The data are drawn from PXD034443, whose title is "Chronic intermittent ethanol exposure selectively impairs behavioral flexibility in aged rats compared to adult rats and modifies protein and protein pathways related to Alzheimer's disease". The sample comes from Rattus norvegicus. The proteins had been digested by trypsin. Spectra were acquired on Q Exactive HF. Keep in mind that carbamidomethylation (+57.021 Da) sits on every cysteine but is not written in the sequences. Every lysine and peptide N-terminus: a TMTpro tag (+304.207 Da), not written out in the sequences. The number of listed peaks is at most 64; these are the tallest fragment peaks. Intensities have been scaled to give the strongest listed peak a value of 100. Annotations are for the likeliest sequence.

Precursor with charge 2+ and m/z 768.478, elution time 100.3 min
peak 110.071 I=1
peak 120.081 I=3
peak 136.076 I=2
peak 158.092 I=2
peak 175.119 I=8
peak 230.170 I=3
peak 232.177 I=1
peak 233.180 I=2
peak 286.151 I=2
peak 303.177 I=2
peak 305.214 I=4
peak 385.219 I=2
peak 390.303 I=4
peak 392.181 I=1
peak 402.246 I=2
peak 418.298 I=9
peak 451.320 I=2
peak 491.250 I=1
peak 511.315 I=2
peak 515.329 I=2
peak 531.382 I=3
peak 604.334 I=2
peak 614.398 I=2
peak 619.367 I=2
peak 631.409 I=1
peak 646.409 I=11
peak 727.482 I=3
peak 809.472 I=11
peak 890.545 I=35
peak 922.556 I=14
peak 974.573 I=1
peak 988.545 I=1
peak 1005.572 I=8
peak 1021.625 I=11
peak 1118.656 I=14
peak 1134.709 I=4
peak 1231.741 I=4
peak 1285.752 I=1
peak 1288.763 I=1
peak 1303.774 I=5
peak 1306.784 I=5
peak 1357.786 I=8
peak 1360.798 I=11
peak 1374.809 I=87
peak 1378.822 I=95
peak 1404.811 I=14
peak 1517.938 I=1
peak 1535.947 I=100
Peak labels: 175.12 -> y1+, 303.18 -> y3+, 402.25 -> y4+, 515.33 -> y5+, 614.40 -> y6+, 727.48 -> y7+, 890.55 -> y8+, 1005.57 -> y9+, 1118.66 -> y10+, 418.30 -> b1+, 531.38 -> b2+, 646.41 -> b3+, 809.47 -> b4+, 922.56 -> b5+, 1021.63 -> b6+, 1134.71 -> b7+, 158.09 -> y1-NH3+, 286.15 -> y3-NH3+, 385.22 -> y4-NH3+, 988.55 -> y9-NH3+, 390.30 -> a1+, 1535.95 -> prec+, 392.18 -> internal-LDY, 491.25 -> internal-DYLV, 136.08 -> imm. Y, 305.21 -> cleaved tag
Rank 1: LLDYLVIVGAR
Chance of being right: 0.99
PTMs: only the fixed ones
Chemical formula: C66[13C]7H123N15[15N]2O18
Calculated monoisotopic mass: 1534.9408 Da
Share of listed intensity explained: 51%
Measured neutral mass: 1534.941 Da
Residues the ladder does not order: G9-A10